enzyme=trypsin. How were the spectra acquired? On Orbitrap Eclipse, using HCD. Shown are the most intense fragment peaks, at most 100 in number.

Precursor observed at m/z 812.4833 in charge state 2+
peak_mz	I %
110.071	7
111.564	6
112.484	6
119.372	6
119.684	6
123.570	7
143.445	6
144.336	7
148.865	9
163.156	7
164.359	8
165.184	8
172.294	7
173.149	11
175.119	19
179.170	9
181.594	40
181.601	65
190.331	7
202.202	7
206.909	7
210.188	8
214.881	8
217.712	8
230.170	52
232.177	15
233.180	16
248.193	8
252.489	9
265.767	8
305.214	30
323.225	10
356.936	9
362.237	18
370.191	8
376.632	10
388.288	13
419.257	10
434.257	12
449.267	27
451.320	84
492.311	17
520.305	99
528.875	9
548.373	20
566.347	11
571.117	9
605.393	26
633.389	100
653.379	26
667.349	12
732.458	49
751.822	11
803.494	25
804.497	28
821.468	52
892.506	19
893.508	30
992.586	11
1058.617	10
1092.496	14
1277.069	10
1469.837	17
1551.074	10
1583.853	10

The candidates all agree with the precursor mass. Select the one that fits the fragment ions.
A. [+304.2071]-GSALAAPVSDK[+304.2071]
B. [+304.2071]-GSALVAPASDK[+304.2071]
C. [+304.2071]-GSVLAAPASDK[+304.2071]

B, namely [+304.2071]-GSALVAPASDK[+304.2071]. The b and y ion matches total 8 for A, 12 for B and 10 for C.

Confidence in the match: 0.99
Annotated peaks:
ion	m/z
whole tag	305.214
b1	362.237
b2	449.267
y1	451.320
a3	492.311
b3	520.305
y2	566.347
a4	605.393
b4	633.389
y3	653.379
b5	732.458
b6	803.494
y5	821.468
y6	892.506
b9	1058.617